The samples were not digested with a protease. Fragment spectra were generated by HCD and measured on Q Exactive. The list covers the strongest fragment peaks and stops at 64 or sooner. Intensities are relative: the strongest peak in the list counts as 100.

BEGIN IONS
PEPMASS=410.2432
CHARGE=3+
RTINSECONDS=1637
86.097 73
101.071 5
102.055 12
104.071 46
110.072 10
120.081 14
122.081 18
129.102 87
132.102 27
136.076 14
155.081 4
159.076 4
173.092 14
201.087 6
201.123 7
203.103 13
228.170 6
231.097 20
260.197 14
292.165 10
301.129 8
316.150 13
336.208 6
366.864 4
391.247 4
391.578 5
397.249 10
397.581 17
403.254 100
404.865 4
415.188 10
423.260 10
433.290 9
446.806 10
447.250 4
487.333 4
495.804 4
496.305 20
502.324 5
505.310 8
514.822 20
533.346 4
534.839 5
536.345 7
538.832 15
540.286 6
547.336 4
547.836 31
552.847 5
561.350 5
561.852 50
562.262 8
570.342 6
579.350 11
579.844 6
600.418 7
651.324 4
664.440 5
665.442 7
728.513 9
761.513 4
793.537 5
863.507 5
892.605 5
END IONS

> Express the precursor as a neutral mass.
The value is 1227.708 Da, the product of (m/z − 1.00728) and 3.

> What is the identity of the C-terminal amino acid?
That is leucine or isoleucine (L/I).

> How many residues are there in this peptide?
10 residues in total.

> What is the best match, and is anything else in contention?
AEYHKLARKL
Posterior probability: 99%

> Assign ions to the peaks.
y1 (132.102), y2 (260.197), y4 (487.333), y5 (600.418), y6 (728.513), y7++ (433.290), y8++ (514.822), b2 (201.087), y9-H2O++ (570.342), a2 (173.092), immonium L/I (86.097), immonium E (102.055), immonium H (110.072), immonium Y (136.076)

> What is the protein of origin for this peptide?
Kinetochore protein NDC80 homolog (NDC80, O14777), residues 413 to 422.

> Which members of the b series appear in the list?
b2.

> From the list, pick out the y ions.
y1, y2, y4, y5, y6, y7 and y8.